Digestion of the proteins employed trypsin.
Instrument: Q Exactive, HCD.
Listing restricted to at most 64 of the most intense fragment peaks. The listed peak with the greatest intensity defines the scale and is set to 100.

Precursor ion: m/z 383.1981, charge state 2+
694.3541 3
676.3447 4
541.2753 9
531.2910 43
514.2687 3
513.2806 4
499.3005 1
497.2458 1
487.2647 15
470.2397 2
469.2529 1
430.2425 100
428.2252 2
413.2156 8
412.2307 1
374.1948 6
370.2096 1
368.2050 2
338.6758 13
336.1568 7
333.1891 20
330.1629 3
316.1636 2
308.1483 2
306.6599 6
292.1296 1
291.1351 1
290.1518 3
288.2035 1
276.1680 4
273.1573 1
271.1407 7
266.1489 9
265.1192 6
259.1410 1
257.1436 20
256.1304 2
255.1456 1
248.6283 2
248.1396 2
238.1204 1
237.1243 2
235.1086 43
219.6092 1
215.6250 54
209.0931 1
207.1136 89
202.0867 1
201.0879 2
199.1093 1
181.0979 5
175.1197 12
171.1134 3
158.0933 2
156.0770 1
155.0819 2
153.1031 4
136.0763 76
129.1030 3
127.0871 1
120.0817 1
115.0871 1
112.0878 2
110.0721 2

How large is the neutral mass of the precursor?
The expression (m/z − 1.00728) × 2 evaluates to 764.382 Da.

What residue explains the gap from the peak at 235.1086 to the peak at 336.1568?
A residue mass of 101.0477, that of threonine (T), matches the observed gap of 101.0482.

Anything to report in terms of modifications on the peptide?
No, none to report.

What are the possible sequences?
AYTPGTR
P(correct): 0.99

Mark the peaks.
112.0878 -> imm(R-NH3) | 127.0871 -> int(PG-CO) | 136.0763 -> imm(Y) | 155.0819 -> int(PG) | 158.0933 -> y1-NH3 | 171.1134 -> int(TP-CO) | 175.1197 -> y1 | 181.0979 -> int(TP-H2O) | 199.1093 -> int(TP) | 207.1136 -> a2 | 215.6250 -> y4(2+) | 235.1086 -> b2 | 237.1243 -> int(YT-CO) | 238.1204 -> int(TPG-H2O) | 256.1304 -> int(TPG) | 257.1436 -> y5-H2O(2+) | 259.1410 -> y2-NH3 | 265.1192 -> int(YT) | 266.1489 -> y5(2+) | 276.1680 -> y2 | 316.1636 -> y3-NH3 | 333.1891 -> y3 | 336.1568 -> b3 | 338.6758 -> y6-H2O(2+) | 374.1948 -> p-H2O(2+) | 412.2307 -> y4-H2O | 413.2156 -> y4-NH3 | 430.2425 -> y4 | 513.2806 -> y5-H2O | 514.2687 -> y5-NH3 | 531.2910 -> y5 | 676.3447 -> y6-H2O | 694.3541 -> y6